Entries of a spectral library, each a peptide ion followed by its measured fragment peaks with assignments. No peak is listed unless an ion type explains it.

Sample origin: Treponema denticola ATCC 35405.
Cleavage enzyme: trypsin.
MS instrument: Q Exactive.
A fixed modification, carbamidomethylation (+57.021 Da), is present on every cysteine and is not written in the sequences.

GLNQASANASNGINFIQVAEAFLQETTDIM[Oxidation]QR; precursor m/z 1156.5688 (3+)
BEGIN PEAKS
    120.08 61 Imm-F
    143.12 21 a2+
    171.11 24 b2+
    175.12 42 y1+
    200.14 19 int(LN-CO)
    201.09 28 int(AE)
    228.13 27 int(LN)
    233.16 24 int(FI-CO)
    234.12 14 int(NF-CO)
    242.15 41 int(IQ)
    243.11 40 int(NQ)
    261.16 13 int(FI)
    262.12 19 int(NF)
    272.12 25 int(AEA)
    285.16 25 b3+
    286.15 19 y2-NH3+
    299.17 15 int(QVA)
    300.16 12 int(VAE)
    303.18 37 y2+
    375.20 25 int(INF)
    386.21 46 y3-CH4SO+
    389.22 18 int(FIQ)
    428.21 16 int(QVAE)
    450.21 100 y3+
    467.22 20 b5-NH3+
    484.25 35 b5+
    499.30 75 y4-CH4SO+
    563.30 61 y4+
    571.28 18 b6+
    614.33 34 a7+
    624.31 16 b7-H2O+
    625.30 13 b7-NH3+
    642.32 18 b7+
    678.32 45 y5+
    715.37 31 y6-CH4SO+
    739.34 14 b8-NH3+
    779.37 42 y6+
    810.37 21 b9-NH3+
    816.42 57 y7-CH4SO+
    827.40 26 b9+
    880.42 63 y7+
    945.46 60 y8-CH4SO+
    1009.46 60 y8+
    1073.52 67 y9-CH4SO+
    1119.51 13 y9-H2O+
    1120.49 20 y9-NH3+
    1137.52 59 y9+
    1186.61 54 y10-CH4SO+
    1250.60 42 y10+
    1333.68 52 y11-CH4SO+
    1397.67 33 y11+
    1404.71 33 y12-CH4SO+
    1468.71 19 y12+
    1533.76 25 y13-CH4SO+
    1597.76 15 y13+
    1604.79 33 y14-CH4SO+
    1703.87 12 y15-CH4SO+
END PEAKS
Confidence: high, 99%